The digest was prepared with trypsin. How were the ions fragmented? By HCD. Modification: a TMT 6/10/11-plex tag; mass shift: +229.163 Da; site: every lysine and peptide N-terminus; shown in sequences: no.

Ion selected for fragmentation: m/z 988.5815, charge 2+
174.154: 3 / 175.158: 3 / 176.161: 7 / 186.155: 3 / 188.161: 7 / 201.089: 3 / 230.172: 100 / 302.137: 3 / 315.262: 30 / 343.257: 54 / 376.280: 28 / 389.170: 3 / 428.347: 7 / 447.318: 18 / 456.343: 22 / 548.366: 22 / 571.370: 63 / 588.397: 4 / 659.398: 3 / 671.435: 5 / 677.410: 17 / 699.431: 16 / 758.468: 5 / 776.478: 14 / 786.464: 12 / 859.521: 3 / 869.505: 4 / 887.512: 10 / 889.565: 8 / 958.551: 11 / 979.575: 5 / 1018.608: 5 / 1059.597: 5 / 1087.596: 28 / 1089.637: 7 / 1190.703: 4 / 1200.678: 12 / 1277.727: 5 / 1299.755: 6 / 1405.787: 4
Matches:
#1 LIDQSTAEIVETAK, 99%
Formula: C81[13C]8H152N18[15N]2O29; Theoretical neutral mass: 1975.1243 Da; Backbone bonds with an ion: 13 of 13; Precursor neutral mass: 1975.148 Da; Residues the ladder does not order: none
Matched peaks: [(230.172, "tag ion"), (571.370, "b3"), (343.257, "b1"), (315.262, "a1"), (376.280, "y1"), (1087.596, "b8"), (548.366, "y3"), (456.343, "b2"), (447.318, "y2"), (677.410, "y4"), (699.431, "b4"), (776.478, "y5"), (786.464, "b5"), (1200.678, "b9"), (958.551, "b7"), (887.512, "b6"), (889.565, "y6"), (428.347, "a2"), (1089.637, "y8"), (1299.755, "b10"), (1277.727, "y10"), (671.435, "a4"), (1018.608, "y7"), (758.468, "y5-H2O"), (1059.597, "a8"), (979.575, "precursor-H2O 2+"), (1190.703, "y9"), (869.505, "b6-H2O"), (1405.787, "y11"), (859.521, "a6"), (659.398, "y4-H2O"), (201.089, "int. AE"), (389.170, "int. STAE"), (302.137, "int. TAE")]